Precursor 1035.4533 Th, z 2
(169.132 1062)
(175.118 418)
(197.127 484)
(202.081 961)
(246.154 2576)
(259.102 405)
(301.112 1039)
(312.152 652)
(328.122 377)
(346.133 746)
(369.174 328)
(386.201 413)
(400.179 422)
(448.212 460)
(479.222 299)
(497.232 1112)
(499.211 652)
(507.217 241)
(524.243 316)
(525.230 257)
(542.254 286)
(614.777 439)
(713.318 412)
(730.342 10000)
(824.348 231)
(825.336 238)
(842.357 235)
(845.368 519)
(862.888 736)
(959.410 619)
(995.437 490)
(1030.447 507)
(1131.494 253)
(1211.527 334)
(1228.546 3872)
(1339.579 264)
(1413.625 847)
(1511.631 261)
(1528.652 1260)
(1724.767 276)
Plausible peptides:
- NSGSPVN(+0.98)GQPTANDPGQSDAR, 0.99
Mods: deamidation on N7 | Theoretical neutral mass: 2068.9046 Da | Error: -6.1 ppm | Intensity explained: 97% | Organism: Nitrospira moscoviensis
Annotation: 169.132 = internal PV-CO | 175.118 = y(1) | 197.127 = internal PV | 202.081 = b(2) | 246.154 = y(2) | 259.102 = b(3) | 301.112 = internal N(+0.98)GQ | 312.152 = internal PVN(+0.98) | 328.122 = b(4)-H2O | 346.133 = b(4) | 369.174 = internal PVN(+0.98)G | 400.179 = internal VN(+0.98)GQ | 448.212 = y(4) | 497.232 = internal PVN(+0.98)GQ | 499.211 = internal PTAND | 507.217 = y(10)-NH3^2+ | 524.243 = b(6)-H2O | 525.230 = b(6)-NH3 | 542.254 = b(6) | 614.777 = y(12)^2+ | 713.318 = y(7)-NH3 | 730.342 = y(7) | 824.348 = b(9)-H2O | 825.336 = b(9)-NH3 | 842.357 = b(9) | 845.368 = y(8) | 862.888 = y(17)^2+ | 959.410 = y(9) | 1030.447 = y(10) | 1131.494 = y(11) | 1211.527 = y(12)-NH3 | 1228.546 = y(12) | 1339.579 = y(13)-NH3 | 1413.625 = y(14) | 1511.631 = y(15)-NH3 | 1528.652 = y(15) | 1724.767 = y(17)

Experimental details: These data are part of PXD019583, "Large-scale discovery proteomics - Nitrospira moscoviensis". Sample origin: Nitrospira moscoviensis. Experimental condition: run type: fraction series; strain: M-1; genome: NZ_CP011801.1; material: cells; medium: NOB mineral salts medium with nitrite; setting: membrane bioreactor, steady state; extract: soluble protein fraction, high pH reversed-phase fractionated; fraction: high pH fraction 1. The peptides come from proteins digested with trypsin. Mass spectrometer: Q Exactive.